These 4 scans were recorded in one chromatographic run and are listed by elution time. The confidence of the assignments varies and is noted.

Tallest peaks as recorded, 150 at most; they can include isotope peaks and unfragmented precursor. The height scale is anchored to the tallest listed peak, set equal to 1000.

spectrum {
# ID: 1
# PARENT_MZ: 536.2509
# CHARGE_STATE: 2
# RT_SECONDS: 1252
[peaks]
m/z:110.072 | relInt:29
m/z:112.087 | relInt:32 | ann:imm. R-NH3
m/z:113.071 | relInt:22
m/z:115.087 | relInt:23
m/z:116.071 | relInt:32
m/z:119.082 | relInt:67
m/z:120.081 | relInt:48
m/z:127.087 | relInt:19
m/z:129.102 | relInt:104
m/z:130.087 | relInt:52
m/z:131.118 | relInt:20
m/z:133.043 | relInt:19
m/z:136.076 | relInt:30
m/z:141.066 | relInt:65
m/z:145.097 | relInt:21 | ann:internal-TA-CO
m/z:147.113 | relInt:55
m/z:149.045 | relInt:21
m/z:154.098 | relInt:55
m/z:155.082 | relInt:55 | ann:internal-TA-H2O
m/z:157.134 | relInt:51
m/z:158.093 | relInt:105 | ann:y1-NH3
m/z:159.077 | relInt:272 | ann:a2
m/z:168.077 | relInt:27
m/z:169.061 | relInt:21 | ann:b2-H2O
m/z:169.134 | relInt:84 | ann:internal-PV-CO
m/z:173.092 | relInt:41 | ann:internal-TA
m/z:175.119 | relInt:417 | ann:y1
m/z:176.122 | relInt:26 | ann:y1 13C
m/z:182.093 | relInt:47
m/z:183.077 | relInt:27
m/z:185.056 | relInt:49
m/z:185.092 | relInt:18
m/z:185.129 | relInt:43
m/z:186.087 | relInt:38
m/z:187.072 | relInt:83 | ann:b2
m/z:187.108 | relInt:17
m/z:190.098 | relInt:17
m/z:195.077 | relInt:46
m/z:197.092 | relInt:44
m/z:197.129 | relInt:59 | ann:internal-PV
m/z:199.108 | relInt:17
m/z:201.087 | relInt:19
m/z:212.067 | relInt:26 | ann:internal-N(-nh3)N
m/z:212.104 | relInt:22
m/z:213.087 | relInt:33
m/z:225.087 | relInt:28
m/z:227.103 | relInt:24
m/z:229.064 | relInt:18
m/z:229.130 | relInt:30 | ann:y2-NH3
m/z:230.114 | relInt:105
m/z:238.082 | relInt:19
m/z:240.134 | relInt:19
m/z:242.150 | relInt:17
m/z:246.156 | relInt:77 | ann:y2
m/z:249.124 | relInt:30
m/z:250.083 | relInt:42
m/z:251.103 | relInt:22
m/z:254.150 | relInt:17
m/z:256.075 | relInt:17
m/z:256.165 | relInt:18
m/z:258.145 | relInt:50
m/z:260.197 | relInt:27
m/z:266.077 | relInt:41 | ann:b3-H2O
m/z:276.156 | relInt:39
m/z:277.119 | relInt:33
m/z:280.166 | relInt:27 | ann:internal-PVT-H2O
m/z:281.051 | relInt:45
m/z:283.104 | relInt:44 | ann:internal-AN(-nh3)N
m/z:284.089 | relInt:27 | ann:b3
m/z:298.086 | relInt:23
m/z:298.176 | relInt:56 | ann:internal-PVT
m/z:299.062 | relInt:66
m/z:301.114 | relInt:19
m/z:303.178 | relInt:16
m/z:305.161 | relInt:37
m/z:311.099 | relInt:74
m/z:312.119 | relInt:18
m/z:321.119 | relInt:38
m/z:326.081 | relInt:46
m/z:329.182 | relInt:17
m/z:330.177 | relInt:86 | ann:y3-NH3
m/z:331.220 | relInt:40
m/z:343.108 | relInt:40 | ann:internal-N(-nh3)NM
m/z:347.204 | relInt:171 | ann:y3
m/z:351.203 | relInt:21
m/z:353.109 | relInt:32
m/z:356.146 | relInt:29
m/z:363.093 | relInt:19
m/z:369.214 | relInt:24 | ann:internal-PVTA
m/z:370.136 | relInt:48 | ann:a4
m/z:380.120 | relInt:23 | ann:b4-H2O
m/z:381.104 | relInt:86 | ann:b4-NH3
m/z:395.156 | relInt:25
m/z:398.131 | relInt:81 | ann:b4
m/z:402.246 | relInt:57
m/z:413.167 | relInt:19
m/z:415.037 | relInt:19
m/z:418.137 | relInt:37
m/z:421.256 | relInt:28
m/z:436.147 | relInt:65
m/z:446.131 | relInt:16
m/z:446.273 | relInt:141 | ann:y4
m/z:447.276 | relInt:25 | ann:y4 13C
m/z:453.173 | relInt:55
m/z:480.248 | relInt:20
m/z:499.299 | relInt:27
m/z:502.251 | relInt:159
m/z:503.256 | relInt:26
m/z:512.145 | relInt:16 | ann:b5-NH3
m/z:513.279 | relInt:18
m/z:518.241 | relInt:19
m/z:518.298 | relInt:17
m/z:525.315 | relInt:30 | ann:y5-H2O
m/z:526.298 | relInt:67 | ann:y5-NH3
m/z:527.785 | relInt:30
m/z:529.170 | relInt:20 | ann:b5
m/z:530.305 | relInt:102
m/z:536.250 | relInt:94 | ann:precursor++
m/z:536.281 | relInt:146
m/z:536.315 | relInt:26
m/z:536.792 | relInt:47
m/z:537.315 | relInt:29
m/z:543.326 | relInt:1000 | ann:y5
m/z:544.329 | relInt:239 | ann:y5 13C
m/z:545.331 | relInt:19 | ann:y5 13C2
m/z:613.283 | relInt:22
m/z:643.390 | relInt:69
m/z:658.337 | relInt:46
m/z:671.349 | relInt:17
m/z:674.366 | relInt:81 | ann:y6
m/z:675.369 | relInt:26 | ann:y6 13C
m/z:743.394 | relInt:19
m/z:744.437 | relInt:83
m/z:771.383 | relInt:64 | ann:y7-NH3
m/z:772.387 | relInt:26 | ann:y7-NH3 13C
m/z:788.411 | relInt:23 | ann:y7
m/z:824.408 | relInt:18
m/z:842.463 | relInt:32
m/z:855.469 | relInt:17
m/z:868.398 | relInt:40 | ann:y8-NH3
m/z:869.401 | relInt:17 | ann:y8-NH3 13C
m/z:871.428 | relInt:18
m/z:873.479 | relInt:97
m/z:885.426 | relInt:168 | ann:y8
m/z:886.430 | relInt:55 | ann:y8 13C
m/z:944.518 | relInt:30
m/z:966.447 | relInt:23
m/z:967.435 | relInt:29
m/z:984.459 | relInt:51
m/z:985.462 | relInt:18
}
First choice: DAN(-nh3)NMPVTAR
Est. probability: 0.60
Competing matches: DANN(-nh3)MPVTAR [0.10]
These differ only in where the modification sits.

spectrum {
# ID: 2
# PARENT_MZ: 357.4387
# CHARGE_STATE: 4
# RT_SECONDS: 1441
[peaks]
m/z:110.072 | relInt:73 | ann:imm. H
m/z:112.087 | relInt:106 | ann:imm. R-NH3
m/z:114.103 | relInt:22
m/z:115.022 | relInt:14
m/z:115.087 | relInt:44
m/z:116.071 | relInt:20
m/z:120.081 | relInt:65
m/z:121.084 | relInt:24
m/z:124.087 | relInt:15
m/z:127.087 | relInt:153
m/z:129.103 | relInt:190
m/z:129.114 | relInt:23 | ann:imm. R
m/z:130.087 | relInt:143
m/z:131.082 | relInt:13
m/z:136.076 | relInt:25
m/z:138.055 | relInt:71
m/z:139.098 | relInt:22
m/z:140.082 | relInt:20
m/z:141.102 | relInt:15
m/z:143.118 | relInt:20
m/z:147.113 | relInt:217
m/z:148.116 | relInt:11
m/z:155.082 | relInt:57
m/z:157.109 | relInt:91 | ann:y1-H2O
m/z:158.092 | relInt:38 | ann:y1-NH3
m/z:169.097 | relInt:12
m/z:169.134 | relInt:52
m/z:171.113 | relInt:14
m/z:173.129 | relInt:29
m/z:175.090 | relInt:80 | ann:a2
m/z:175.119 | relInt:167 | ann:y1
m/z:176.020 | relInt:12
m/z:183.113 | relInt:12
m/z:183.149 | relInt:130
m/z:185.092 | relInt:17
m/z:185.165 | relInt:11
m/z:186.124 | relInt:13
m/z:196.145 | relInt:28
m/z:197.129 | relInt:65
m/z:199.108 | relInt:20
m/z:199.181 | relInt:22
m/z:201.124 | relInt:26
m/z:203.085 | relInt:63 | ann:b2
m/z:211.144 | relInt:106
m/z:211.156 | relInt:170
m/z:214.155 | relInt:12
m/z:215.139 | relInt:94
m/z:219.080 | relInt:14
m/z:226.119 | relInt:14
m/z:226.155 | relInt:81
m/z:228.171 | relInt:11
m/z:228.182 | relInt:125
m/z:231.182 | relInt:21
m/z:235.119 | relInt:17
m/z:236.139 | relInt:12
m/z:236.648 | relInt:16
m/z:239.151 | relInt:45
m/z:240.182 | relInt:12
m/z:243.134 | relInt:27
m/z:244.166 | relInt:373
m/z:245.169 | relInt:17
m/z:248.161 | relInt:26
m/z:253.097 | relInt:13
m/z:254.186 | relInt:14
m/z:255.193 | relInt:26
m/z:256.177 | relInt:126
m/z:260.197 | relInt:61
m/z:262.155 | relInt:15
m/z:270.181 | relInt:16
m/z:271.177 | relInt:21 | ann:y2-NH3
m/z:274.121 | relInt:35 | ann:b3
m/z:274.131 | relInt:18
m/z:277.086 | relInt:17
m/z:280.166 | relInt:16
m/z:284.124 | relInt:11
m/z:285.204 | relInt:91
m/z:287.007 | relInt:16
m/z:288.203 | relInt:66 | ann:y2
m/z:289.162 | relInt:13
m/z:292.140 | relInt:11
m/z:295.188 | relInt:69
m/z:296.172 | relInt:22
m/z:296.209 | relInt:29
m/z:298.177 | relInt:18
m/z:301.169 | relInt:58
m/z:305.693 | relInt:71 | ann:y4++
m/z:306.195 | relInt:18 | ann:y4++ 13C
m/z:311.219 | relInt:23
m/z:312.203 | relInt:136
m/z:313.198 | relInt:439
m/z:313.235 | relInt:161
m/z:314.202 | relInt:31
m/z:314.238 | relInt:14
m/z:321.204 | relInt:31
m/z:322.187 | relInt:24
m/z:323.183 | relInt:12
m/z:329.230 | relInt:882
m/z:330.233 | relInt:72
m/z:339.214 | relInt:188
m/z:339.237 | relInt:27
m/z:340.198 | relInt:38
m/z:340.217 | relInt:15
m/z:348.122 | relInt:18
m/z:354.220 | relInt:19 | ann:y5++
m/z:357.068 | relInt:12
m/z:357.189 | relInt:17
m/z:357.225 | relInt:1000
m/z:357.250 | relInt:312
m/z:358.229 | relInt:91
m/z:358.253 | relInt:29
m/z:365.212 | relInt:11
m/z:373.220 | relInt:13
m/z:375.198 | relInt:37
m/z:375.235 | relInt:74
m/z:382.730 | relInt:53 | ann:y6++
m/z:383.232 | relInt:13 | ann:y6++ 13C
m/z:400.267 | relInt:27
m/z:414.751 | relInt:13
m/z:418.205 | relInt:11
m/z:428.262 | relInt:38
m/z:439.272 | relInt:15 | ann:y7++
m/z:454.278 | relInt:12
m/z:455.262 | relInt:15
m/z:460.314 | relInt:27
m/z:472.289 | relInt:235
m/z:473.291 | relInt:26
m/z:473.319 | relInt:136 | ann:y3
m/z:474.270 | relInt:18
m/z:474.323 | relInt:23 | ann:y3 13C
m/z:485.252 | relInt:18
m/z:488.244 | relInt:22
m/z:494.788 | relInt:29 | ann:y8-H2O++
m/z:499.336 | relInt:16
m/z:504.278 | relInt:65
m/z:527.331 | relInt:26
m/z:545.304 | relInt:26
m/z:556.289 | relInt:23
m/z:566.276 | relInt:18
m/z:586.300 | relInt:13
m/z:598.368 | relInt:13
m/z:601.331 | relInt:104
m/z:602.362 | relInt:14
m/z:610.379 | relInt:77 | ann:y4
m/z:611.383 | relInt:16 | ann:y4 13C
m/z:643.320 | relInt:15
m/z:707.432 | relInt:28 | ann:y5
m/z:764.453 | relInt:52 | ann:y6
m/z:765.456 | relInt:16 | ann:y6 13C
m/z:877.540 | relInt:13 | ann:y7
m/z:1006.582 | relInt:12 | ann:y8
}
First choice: AMAM(ox)ELGPHK(cam)IR
Est. probability: 0.40

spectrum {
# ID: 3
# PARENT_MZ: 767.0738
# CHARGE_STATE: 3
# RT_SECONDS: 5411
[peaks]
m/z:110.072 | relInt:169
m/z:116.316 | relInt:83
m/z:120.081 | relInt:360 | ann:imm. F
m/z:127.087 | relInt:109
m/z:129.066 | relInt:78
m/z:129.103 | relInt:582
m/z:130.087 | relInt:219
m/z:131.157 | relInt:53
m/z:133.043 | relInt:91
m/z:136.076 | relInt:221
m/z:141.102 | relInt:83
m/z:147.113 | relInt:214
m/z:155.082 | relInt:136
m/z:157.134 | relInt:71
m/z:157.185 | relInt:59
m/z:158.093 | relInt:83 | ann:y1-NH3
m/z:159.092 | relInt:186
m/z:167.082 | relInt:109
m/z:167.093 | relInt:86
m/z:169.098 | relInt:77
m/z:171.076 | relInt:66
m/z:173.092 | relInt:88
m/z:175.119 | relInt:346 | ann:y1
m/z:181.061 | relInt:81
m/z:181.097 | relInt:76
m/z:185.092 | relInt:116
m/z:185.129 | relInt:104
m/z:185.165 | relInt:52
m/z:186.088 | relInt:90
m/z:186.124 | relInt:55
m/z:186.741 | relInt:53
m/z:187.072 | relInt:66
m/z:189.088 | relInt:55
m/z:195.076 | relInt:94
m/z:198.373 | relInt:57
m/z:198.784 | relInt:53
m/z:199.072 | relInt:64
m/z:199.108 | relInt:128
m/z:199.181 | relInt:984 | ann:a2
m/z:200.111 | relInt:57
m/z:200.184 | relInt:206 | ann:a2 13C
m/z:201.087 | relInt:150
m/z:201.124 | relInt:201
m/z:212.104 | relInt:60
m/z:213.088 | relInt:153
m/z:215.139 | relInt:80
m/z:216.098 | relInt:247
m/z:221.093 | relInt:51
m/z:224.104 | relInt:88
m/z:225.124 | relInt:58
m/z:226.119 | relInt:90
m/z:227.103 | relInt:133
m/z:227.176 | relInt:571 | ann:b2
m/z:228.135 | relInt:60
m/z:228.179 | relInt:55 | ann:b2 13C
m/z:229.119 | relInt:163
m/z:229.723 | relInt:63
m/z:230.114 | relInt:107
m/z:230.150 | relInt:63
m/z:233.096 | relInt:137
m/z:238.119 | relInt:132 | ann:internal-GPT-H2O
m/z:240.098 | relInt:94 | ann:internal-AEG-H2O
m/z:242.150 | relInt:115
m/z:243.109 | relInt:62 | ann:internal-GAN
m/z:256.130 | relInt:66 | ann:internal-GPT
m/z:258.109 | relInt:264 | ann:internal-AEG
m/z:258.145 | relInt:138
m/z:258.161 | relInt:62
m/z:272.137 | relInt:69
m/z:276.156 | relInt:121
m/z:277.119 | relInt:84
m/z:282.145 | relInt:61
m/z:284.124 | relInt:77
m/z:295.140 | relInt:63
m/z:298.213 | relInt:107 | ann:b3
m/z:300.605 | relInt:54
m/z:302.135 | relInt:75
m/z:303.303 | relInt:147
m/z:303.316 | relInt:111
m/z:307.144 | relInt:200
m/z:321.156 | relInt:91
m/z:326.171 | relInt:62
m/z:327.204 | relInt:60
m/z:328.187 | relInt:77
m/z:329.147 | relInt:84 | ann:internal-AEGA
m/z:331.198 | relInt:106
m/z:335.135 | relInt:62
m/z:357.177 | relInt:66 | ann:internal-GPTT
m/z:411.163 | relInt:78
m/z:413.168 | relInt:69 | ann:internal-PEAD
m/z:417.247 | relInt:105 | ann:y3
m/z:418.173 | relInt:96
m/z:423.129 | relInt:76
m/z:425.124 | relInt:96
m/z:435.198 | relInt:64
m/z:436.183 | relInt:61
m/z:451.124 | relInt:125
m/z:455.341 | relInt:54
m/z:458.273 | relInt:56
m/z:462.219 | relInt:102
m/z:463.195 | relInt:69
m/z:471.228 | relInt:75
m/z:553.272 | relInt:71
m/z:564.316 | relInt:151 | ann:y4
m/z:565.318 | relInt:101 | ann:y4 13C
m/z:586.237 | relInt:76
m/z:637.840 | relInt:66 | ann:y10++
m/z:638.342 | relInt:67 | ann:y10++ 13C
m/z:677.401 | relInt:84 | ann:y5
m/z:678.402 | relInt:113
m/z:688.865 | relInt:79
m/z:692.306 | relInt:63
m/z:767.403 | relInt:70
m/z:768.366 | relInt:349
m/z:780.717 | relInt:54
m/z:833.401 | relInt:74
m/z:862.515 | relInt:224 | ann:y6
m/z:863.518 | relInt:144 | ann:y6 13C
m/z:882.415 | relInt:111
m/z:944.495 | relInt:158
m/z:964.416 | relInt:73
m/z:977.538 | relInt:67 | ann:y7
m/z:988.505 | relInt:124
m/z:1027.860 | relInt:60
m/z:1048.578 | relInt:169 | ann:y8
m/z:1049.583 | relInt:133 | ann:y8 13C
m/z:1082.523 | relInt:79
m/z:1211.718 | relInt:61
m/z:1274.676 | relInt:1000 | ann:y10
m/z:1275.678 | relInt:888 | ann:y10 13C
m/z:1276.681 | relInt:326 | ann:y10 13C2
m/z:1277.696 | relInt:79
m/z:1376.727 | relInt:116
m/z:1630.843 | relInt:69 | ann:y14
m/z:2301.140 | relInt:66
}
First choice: IIAEGANGPTTPEADK(cam)IFLER
Est. probability: 0.75

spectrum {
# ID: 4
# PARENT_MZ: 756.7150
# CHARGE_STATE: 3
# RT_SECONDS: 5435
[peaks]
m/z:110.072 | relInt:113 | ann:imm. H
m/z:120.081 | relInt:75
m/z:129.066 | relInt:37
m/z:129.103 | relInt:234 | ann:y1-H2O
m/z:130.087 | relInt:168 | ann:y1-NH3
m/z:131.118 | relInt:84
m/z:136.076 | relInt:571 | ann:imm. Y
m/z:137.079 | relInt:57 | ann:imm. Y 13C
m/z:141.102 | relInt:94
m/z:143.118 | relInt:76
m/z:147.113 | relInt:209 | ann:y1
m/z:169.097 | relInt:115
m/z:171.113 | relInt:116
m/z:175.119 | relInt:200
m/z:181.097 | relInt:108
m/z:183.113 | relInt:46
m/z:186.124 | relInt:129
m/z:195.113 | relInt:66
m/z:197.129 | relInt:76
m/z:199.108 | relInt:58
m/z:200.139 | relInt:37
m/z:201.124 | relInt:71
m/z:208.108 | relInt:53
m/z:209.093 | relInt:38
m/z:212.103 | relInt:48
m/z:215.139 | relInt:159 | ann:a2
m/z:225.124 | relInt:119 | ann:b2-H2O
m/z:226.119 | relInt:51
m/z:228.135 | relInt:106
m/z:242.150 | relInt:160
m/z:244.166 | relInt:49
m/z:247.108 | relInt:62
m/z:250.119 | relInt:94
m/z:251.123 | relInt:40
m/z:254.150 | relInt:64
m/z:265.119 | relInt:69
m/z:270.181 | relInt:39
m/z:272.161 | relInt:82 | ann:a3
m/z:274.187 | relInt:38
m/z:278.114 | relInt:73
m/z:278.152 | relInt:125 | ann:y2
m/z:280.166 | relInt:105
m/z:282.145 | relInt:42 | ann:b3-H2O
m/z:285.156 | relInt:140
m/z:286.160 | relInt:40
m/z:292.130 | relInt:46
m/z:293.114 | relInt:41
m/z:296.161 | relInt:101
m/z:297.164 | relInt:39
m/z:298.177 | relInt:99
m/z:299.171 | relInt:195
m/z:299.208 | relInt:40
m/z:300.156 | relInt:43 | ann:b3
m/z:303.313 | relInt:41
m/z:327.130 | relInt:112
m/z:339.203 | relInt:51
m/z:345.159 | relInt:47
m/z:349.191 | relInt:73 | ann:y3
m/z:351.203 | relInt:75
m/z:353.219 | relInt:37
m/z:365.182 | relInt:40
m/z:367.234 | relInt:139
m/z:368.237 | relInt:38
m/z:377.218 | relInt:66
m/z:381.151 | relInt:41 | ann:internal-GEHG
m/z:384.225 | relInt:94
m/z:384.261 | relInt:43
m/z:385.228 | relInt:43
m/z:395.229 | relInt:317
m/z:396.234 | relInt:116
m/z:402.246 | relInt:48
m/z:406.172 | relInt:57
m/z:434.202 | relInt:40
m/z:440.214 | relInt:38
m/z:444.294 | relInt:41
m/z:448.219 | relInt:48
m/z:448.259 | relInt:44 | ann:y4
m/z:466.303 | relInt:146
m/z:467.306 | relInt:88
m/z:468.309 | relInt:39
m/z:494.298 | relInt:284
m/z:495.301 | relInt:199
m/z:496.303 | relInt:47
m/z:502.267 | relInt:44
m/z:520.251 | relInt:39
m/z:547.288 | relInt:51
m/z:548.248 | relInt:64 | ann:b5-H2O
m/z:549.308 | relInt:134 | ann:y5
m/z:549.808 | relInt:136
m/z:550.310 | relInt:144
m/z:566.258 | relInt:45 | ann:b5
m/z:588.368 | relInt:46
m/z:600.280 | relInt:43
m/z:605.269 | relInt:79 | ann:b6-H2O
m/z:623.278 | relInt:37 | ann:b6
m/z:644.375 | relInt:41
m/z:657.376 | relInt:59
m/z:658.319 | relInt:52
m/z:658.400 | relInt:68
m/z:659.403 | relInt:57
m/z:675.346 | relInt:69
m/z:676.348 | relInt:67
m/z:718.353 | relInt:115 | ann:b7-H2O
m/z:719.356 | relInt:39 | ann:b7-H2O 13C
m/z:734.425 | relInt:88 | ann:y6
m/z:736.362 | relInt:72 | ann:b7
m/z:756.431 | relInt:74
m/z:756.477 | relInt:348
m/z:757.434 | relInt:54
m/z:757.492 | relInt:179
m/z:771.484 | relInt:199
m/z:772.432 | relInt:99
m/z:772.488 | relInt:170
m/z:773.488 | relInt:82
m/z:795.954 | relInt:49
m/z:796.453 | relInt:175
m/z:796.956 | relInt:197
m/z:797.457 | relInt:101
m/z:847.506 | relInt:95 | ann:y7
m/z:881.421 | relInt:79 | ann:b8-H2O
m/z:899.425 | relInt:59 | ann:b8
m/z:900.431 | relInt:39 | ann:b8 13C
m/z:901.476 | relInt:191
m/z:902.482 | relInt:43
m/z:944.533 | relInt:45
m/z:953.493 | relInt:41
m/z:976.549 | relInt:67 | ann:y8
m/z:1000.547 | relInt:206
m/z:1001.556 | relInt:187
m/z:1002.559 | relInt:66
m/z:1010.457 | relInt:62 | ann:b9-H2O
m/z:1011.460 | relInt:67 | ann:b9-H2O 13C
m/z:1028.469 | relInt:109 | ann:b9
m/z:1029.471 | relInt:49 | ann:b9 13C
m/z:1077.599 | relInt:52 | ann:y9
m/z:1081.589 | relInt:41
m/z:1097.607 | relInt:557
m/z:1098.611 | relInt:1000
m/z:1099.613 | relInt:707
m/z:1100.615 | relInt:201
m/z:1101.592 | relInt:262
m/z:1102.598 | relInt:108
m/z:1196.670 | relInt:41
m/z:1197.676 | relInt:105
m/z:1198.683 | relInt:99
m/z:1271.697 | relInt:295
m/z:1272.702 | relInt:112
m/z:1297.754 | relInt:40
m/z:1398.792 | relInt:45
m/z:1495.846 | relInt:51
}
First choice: ELGEHGLYEYTELK(cam)TVAMK
Est. probability: 0.75

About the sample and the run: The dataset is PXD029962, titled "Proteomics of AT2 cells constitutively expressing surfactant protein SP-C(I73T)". Taxonomy: Mus musculus. The peptides come from proteins digested with trypsin. Tandem mass spectra were obtained on Q Exactive HF by means of HCD fragmentation.